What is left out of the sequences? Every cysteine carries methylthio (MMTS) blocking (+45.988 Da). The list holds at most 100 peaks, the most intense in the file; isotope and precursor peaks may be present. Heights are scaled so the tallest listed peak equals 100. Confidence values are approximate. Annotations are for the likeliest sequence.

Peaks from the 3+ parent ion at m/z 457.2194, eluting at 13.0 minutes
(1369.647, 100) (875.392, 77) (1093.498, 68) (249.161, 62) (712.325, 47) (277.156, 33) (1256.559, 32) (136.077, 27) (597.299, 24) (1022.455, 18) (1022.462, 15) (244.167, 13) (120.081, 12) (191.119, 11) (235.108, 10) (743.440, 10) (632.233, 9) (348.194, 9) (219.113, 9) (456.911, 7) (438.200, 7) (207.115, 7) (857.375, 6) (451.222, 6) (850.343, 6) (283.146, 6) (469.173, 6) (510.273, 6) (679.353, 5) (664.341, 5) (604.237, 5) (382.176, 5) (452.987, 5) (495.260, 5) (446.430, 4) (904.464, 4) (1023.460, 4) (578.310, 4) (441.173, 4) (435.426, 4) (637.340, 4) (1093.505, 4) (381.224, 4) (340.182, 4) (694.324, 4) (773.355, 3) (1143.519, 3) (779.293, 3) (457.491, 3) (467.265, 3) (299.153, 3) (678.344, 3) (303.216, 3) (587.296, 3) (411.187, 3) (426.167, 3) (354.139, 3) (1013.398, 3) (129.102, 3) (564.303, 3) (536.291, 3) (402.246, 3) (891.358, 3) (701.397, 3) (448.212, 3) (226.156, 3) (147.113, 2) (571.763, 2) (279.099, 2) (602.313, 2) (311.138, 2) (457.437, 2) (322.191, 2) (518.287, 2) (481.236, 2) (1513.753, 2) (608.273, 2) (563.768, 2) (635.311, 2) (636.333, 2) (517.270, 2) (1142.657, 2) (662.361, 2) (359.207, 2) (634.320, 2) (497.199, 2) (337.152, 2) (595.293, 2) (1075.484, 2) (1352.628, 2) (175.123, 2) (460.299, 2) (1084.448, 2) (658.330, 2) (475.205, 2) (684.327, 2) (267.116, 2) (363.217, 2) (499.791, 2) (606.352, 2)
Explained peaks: immonium F (120.081), y1-H2O (129.102), immonium Y (136.077), y1 (147.113), y3++ (191.119), int YA-CO (207.115), int AF (219.113), y2-H2O (226.156), int YA (235.108), y2 (244.167), a2 (249.161), b2 (277.156), int YD (279.099), int FY-CO (283.146), y5++ (299.153), int FY (311.138), b3 (348.194), int SEH (354.139), y3-H2O (363.217), y3 (381.224), int YAF (382.176), int FYD (426.167), y7++ (438.200), precursor-H2O+++ (451.222), a4 (467.265), int DSEH (469.173), b4 (495.260), y4 (510.273), y5 (597.299), b5 (658.330), y6-H2O (694.324), y6 (712.325), b6 (773.355), y7-H2O (857.375), y7 (875.392), y8 (1022.455), y8 isotope (1023.460), y9-H2O (1075.484), y9 (1093.498), y10 (1256.559), precursor (1369.647)
Candidate: LYAFYDSEHPK (near certain)
Elemental formula: C65H88N14O19; Monoisotopic mass: 1368.6350 Da; Error: +1.0 ppm; Bond coverage: 10 of 10; Protein match: Heat shock protein, putative (Tb10.389.0880, Q388X2); Residues: 458-468; Organism: Trypanosoma brucei; Measured neutral mass: 1368.636 Da; Order not fixed by the main ion series: none

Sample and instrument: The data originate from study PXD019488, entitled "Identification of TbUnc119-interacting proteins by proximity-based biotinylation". Organism of origin: Trypanosoma brucei. Conditions of this sample: strain: procyclic form; material: cells; genotype: N-terminal BioID2 fusion of TbUnc119 (3HA-BioID2-TbUnc119), cumate-inducible; treatment: proximity biotinylation bait: TbUnc119; extract: streptavidin affinity-purified biotinylated proteins, on-bead trypsin digest. Digestion: trypsin. What were the spectra measured on? TripleTOF 5600.